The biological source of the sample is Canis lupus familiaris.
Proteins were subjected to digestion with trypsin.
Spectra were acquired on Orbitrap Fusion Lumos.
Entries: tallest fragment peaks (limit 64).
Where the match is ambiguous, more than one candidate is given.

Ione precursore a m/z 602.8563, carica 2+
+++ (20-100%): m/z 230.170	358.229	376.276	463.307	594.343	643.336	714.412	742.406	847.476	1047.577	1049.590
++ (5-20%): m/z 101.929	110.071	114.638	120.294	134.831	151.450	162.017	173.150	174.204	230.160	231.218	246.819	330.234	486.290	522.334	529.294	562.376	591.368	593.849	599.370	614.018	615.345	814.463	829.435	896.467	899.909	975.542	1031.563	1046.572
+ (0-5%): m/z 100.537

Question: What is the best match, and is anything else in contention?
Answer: [TMT6plex]-QGNNVSK[TMT6plex]
Posterior probability: 0.95

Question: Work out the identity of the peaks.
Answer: 230.170 -> whole tag, 330.234 -> a1, 358.229 -> b1, 376.276 -> y1, 463.307 -> y2, 529.294 -> b3, 562.376 -> y3, 593.849 -> prec-H2O^2, 594.343 -> prec-NH3^2, 615.345 -> a4, 643.336 -> b4, 714.412 -> a5, 742.406 -> b5, 829.435 -> b6, 847.476 -> y6

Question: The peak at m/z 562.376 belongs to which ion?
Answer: It is y3 at m/z 562.376: the last 3 residues (VSK), charge 1+.

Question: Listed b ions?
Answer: b1, b3, b4, b5 and b6.

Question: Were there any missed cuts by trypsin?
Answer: No missed cleavages.

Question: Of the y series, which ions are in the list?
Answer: y1, y2, y3 and y6.